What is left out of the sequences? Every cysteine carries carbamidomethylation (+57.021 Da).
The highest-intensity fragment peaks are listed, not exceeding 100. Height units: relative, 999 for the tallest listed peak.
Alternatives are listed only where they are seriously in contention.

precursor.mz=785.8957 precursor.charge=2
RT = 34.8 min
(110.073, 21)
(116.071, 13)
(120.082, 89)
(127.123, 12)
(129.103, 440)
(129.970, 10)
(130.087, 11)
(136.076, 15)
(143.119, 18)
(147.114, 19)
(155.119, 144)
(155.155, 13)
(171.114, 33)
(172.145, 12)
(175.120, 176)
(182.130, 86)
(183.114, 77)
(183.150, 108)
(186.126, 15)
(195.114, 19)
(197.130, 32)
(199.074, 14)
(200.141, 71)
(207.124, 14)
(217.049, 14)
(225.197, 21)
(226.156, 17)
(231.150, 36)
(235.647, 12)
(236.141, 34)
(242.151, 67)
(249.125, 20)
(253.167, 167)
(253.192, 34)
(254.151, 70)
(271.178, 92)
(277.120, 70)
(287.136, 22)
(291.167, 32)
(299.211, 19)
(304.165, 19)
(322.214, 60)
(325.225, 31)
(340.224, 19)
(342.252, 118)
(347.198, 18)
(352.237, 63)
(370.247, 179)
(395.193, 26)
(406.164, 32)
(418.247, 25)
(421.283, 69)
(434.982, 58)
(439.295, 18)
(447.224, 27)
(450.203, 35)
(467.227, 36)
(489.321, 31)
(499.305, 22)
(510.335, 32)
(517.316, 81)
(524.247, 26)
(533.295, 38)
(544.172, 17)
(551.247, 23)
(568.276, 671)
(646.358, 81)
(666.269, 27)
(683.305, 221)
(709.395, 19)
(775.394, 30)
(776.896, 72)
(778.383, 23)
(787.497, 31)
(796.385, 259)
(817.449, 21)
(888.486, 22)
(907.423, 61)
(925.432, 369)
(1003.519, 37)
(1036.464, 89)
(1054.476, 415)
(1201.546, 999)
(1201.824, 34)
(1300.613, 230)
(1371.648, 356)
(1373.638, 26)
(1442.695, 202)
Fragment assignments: y(1) +R at 175.120, y(2) +E at 304.165, y(3) +Y at 467.227, y(4) +T at 568.276, y(5) +D at 683.305, y(6) +I at 796.385, y(7) +E at 925.432, y(8) +E at 1054.476, y(9) +F at 1201.546, y(10) +V at 1300.613, y(11) +A at 1371.648, y(12) +A at 1442.695, b(2) +KA at 200.141, b(3) +A at 271.178, b(4) +V at 370.247, b(5) +F at 517.316, b(6) +E at 646.358, b(8) +EI at 888.486, b(9) +D at 1003.519, y(2)-NH3 at 287.136, y(3)-NH3 at 450.203, y(4)-NH3 at 551.247, y(6)-H2O at 778.383, y(7)-H2O at 907.423, y(8)-H2O at 1036.464, b(2)-H2O at 182.130, b(2)-NH3 at 183.114, b(3)-H2O at 253.167, b(3)-NH3 at 254.151, b(4)-H2O at 352.237, b(5)-H2O at 499.305, a(2) at 172.145, a(4) at 342.252, a(5) at 489.321, prec-H2O 2+ at 776.896, int AV-CO at 143.119, int AV at 171.114, int AAV at 242.151, int FE-CO at 249.125, int FE at 277.120, int FEE at 406.164, int AVFE at 447.224, immonium F at 120.082, immonium Y at 136.076
Putative IDs: {"KAAVFEEIDTYER": "confident"}
Mass error: +6.0 ppm
Bond coverage: 12 of 12
From protein: Enhancer of mRNA-decapping protein 3 (EDC3, Q96F86)
Protein positions: 215-227
Order not fixed by the main ion series: none

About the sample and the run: The sample under study is from Homo sapiens. Fragmentation mode: HCD.